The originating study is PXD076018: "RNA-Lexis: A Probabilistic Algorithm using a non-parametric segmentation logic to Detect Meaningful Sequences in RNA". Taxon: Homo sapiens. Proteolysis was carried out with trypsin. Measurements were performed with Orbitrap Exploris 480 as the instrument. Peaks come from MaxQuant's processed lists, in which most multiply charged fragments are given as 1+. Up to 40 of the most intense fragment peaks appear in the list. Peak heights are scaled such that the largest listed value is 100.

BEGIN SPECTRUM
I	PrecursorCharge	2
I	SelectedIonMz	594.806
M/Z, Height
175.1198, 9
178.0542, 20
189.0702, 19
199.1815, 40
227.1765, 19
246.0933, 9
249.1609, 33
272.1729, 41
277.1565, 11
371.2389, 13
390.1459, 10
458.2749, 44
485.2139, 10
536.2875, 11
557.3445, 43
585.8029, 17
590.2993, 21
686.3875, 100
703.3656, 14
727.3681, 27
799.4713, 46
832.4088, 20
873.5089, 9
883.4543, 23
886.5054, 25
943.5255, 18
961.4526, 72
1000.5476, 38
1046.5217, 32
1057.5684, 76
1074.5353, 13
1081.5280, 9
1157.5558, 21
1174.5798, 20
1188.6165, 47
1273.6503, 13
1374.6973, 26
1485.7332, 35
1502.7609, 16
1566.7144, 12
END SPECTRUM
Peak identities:
175.1198	y1
189.0702	b2
246.0933	b3
272.1729	y2
371.2389	y3
390.1459	b5
458.2749	y4
557.3445	y5
585.8029	precursor-H2O 2+
686.3875	y6
799.4713	y7
886.5054	y8
943.5255	y9
1000.5476	y10
1057.5684	y11
1188.6165	precursor
Best match: MGGGSIEVSVPR, probability 99%
Mods: none
Formula: C49H85N15O17S
Explained intensity: 51%
Backbone bonds with an ion: 11 of 11
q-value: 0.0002
Protein match: Far upstream element-binding protein 3 (FUBP3, Q96I24)
Taxon: Homo sapiens
Measured neutral mass: 1187.597 Da
Stretches of unproven order: none